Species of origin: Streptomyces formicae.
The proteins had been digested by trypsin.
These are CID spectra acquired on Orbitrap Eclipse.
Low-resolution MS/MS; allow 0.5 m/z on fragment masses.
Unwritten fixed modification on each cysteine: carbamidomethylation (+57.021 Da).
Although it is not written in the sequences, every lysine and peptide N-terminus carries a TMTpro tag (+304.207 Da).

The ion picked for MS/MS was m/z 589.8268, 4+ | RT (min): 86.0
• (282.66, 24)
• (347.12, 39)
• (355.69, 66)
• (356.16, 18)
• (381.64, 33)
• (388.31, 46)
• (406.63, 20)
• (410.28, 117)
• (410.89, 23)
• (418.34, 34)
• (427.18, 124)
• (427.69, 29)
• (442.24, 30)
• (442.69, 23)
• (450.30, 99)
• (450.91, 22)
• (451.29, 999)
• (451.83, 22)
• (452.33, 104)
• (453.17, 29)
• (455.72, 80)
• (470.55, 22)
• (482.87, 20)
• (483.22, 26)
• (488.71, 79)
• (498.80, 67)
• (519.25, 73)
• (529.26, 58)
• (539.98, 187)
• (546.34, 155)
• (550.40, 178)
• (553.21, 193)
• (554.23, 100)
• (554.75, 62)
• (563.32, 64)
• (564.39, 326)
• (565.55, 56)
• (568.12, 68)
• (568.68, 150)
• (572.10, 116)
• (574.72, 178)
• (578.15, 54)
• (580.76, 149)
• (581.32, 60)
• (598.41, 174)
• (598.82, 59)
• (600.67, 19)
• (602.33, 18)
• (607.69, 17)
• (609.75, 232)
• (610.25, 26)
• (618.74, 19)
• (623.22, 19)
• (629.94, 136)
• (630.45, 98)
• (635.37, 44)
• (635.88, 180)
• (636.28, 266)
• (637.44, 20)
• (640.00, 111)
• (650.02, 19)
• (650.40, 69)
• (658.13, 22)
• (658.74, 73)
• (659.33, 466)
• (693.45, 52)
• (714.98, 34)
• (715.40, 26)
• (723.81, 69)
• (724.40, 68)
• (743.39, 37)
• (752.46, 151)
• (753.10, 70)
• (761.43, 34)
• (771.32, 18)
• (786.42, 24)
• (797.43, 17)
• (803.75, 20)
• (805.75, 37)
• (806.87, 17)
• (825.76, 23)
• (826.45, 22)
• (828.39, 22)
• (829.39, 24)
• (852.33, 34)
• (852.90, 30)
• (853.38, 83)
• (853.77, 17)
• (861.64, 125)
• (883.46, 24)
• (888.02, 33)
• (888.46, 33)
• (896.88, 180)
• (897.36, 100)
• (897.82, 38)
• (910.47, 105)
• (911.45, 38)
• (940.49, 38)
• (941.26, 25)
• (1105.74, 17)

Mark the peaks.
451.29 = y(1) | 564.39 = y(2) | 635.37 = y(3) | 640.00 = y(10) 2+ | 546.34 = b(2) | 693.45 = b(3) | 853.38 = b(4) | 910.47 = b(5) | 539.98 = b(7) 2+ | 568.68 = b(8) 2+ | 761.43 = b(12) 2+ | 861.64 = b(14) 2+ | 752.46 = y(13) 2+ or b(12)-H2O 2+ | 896.88 = b(15) 2+ or y(15)-H2O 2+ | 565.55 = y(2) 13C | 911.45 = b(5) 13C

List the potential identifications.
IQFCGPAGTDAVEAALK [confident, 99%]

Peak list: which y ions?
y1, y2, y3 and y10.

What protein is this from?
Diaminobutyrate--2-oxoglutarate transaminase (KY5_5926, A0A291QHI8), residues 144 to 160 (shared; other genes: 1).

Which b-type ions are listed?
b2, b3, b4, b5, b7, b8, b12 and b14.